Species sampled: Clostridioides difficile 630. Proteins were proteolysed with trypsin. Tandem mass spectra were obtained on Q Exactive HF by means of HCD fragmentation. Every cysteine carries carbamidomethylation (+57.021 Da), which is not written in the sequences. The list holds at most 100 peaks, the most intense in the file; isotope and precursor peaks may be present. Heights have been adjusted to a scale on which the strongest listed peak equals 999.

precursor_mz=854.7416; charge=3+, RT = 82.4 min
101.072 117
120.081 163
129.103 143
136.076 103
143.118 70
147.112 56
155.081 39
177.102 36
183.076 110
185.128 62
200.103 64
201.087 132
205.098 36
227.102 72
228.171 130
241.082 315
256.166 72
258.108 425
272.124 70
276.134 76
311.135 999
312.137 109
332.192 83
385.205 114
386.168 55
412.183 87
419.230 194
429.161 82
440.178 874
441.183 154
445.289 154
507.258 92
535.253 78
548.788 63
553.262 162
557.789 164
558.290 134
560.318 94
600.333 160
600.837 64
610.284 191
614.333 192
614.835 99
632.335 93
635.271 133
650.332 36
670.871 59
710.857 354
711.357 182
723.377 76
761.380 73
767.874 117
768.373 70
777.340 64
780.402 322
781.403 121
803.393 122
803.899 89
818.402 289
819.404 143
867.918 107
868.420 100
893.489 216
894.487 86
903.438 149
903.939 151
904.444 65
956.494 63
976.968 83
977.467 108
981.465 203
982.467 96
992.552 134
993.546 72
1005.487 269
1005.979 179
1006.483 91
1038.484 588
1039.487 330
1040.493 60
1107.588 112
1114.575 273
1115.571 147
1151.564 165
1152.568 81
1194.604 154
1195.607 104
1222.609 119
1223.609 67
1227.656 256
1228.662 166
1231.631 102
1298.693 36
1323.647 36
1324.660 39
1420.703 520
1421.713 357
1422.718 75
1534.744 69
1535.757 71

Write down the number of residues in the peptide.
24 residues in total.

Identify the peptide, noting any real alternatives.
[-17.0265]-QAQELGFAEANPESDVLGYDAARK, very high, 99%

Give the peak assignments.
b(3) (311.135) | b(4) (440.178) | y(13) (1420.703) | QE internal (258.108) | y(13) isotope (1421.713) | y(13) 2+ (710.857) | y(7) (780.402) | y(19) 2+ (1005.487) | y(8) (893.489) | b(6) (610.284) | y(13) 2+ isotope (711.357) | F immonium (120.081) | b(5) (553.262) | b(4) isotope (441.183) | y(4) (445.289) | y(11) (1194.604) | y(17) 2+ isotope (903.939) | y(17) 2+ (903.438) | y(1)-H2O (129.103) | y(9) (992.552) | AE internal (201.087) | y(15) 2+ (803.393) | y(7) isotope (781.403) | Q immonium (101.072) | y(14) 2+ (767.874) | y(10) (1107.588) | b(2) (183.076) | b(3) isotope (312.137) | y(18) 2+ isotope (977.467) | y(16) 2+ (867.918) | y(11) isotope (1195.607) | Y immonium (136.076) | y(16) 2+ isotope (868.420) | y(5) (560.318) | y(15) 2+ isotope (803.899) | a(4) (412.183) | y(8) isotope (894.487) | y(18) 2+ (976.968) | PESD internal (429.161) | b(5)-H2O (535.253) | GFA internal (276.134) | y(6) (723.377) | y(13) 2nd isotope (1422.718) | y(9) isotope (993.546) | PE internal (227.102) | y(14) isotope (1535.757) | y(14) 2+ isotope (768.373) | AEA internal (272.124) | y(14) (1534.744) | y(17) 2+ 2nd isotope (904.444) | AQ internal (200.103) | y(1) (147.112) | AEAN internal (386.168) | a(2) (155.081) | y(12) isotope (1324.660) | y(12) (1323.647) | GF-CO internal (177.102) | GF internal (205.098)
Likely co-fragmented peptide: LGINSDKEVTGIIAIGYGENVSNAK, 3+, precursor 854.78. Ions: y(3) (332.192) | y(6) (632.335) | y(7) (761.380) | y(8) (818.402) | y(9) (981.465) | y(10) (1038.484) | b(11) (1114.575) | y(11) (1151.564) | y(12) (1222.609) | b(12) (1227.656)